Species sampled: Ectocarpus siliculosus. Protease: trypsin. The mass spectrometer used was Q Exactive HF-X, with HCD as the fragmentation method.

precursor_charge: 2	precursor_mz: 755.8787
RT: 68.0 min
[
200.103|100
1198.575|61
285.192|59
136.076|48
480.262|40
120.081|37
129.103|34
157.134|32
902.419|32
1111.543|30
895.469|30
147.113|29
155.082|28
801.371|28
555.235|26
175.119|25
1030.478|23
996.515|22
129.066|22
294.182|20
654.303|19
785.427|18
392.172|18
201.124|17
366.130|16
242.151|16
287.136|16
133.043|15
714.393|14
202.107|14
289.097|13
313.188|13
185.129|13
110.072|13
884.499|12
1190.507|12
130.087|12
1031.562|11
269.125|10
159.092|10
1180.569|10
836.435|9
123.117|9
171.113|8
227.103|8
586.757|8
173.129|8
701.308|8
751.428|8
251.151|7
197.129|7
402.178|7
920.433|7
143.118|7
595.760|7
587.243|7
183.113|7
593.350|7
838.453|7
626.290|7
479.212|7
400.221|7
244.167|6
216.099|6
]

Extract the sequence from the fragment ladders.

The uncharged mass of the precursor at m/z 755.8787 (2+) is 1509.743 Da.

y series read C-terminus first; origin at water plus a proton (19.018):
y1 147.113: +128.095 = K
y2 294.182: +147.069 = F
y3 480.262: +186.080 = W
y4 593.350: +113.088 = L/I
y ion 838.453: +245.103 = a gap that may be M + N (this step gives no order)
y ion 895.469: +57.016 = G
y ion 996.515: +101.046 = T
y ion 1111.543: +115.028 = a gap consistent with D
y ion 1198.575: +87.032 = S
From the final y ion to the whole peptide (MH+): 312.18 = an unassigned stretch

b series, read from the N-terminus, starting from a proton (1.007):
b ion 129.066: +128.059 = a gap that may be Q, or A + G (this step gives no order)
b ion 200.103: +71.037 = A
b ion 313.188: +113.085 = L/I
b ion 400.221: +87.033 = S

That gives [128.059]ALS[115.028]TG[245.103]LWFK; these steps do not settle the rest. Leu and Ile weigh the same, so both are written L.

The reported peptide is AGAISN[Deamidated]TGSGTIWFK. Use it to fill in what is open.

- AG: calculated 128.059, observed 128.059
- N[Deamidated]: calculated 115.027, observed 115.028
- SGT: calculated 245.101, observed 245.103
Its calculated mass is 1509.746 Da, and the precursor gives 1509.743.

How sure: near certain, 99%
Identified fragments:
ion	m/z
F immonium	120.081
b2	129.066
y1-H2O	129.103
y1-NH3	130.087
y1	147.113
W immonium	159.092
b3	200.103
int(GAI)	242.151
a4	285.192
y2	294.182
b4	313.188
b5	400.221
y3	480.262
y4	593.350
y7	838.453
y8	895.469
y9	996.515
y10	1111.543
y11-H2O	1180.569
y11	1198.575